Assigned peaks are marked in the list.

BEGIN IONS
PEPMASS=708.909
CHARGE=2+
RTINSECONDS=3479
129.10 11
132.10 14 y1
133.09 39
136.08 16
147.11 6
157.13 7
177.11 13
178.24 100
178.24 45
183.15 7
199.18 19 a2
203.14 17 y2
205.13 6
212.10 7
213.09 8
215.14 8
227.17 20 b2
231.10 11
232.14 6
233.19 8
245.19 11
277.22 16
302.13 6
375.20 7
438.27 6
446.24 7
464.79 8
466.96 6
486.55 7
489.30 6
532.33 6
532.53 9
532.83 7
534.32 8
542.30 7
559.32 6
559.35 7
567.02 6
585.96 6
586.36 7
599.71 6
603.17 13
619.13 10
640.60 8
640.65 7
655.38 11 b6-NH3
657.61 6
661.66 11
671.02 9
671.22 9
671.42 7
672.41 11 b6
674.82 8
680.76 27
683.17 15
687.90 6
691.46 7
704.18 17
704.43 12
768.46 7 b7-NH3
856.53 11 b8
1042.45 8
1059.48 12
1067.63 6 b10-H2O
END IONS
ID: ILLANFLAQTEAL
Est. probability: 90%
Elemental formula: C66H109N15O19
Calculated mass: 1415.8024 Da
Share of listed intensity explained: 15%
Source protein: Glucose-6-phosphate isomerase (GPI, P06744)
Precursor neutral mass: 1415.803 Da

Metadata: The sample originates from Homo sapiens. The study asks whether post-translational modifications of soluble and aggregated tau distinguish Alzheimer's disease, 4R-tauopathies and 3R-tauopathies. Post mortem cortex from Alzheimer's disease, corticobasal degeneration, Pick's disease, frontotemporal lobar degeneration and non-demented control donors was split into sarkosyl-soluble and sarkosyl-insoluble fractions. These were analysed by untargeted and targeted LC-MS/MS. Sample details: material: post mortem brain cortex. Proteolysis was carried out with trypsin. These are HCD spectra acquired on Orbitrap Fusion Lumos.